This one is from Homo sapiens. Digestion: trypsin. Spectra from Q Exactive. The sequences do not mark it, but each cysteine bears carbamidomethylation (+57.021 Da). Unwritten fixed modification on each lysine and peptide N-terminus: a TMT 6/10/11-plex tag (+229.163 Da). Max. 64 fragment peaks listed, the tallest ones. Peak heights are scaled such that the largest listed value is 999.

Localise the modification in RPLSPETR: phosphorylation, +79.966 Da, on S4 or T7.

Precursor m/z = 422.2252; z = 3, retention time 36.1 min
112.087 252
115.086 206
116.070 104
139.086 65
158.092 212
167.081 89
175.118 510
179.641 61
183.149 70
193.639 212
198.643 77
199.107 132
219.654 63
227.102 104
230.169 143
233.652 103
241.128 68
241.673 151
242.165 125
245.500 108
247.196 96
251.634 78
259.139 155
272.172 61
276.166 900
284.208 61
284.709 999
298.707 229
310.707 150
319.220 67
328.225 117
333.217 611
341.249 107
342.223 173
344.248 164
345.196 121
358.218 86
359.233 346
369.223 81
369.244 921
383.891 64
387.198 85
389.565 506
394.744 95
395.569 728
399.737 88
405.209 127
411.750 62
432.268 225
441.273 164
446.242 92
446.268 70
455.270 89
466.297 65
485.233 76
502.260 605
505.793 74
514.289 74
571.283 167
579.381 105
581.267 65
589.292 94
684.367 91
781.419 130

With the modification on S4 there is a fit to y2 at 276.166, y3 at 405.209 and y4 at 502.260; with it on T7 there is not. It is on S4, making the peptide RPLS(ph)PETR.

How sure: high
Peak identities: imm R-NH3 at 112.087, y1-NH3 at 158.092, y1 at 175.118, b1²⁺ at 193.639, internal PE-CO at 199.107, internal PE at 227.102, whole tag at 230.169, b2-NH3²⁺ at 233.652, b2²⁺ at 242.165, y4²⁺ at 251.634, y2-NH3 at 259.139, y2 at 276.166, b3²⁺ at 298.707, b4-H3PO4²⁺ at 333.217, y3-H2O at 387.198, precursor-H3PO4³⁺ at 389.565, y3 at 405.209, b6-H3PO4²⁺ at 446.268, b2-NH3 at 466.297, y4-NH3 at 485.233, y4 at 502.260, y5-H3PO4 at 571.283, b3-NH3 at 579.381, y6-H3PO4 at 684.367, y7-H3PO4 at 781.419